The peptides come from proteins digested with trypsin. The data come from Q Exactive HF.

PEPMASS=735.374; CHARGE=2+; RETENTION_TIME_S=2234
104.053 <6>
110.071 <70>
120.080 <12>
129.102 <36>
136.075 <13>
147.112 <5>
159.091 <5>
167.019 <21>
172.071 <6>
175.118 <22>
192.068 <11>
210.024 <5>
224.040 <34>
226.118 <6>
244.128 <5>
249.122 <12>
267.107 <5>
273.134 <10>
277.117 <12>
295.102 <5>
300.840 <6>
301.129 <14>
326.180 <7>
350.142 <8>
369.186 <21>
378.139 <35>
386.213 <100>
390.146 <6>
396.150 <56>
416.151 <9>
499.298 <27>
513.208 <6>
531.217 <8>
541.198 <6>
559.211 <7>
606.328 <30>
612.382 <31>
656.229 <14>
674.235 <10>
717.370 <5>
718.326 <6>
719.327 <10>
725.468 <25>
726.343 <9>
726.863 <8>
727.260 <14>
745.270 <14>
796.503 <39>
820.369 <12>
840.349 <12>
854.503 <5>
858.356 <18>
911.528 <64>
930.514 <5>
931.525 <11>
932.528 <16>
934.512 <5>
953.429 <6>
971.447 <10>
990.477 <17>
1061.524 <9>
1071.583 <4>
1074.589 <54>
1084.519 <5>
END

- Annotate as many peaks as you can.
  y1 +R: 175.118
y4 +PGG: 386.213
y5 +I: 499.298
y6 +L: 612.382
y7 +L: 725.468
y8 +A: 796.503
y9 +D: 911.528
y10 +Y: 1074.589
y11(2+) +H: 606.328
b3 +EEH: 396.150
b4 +Y: 559.211
b5 +D: 674.235
b6 +A: 745.270
b7 +L: 858.356
b8 +L: 971.447
b9 +I: 1084.519
y4-NH3: 369.186
b3-H2O: 378.139
b4-H2O: 541.198
b5-H2O: 656.229
b6-H2O: 727.260
b7-H2O: 840.349
b8-H2O: 953.429
a4: 531.217
parent-NH3(2+): 726.863
EH internal: 267.107
HY-CO internal: 273.134
HY internal: 301.129
HYD internal: 416.151
imm. H: 110.071
imm. Y: 136.075

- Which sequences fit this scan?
  EEHYDALLIPGGR
How sure: 0.99

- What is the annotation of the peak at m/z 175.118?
  Peak m/z 175.118 -> y1: the last residue (R), charge 1+.

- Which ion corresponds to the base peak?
  At m/z 386.213: y4, corresponding to the last 4 residues (PGGR), charge 1+.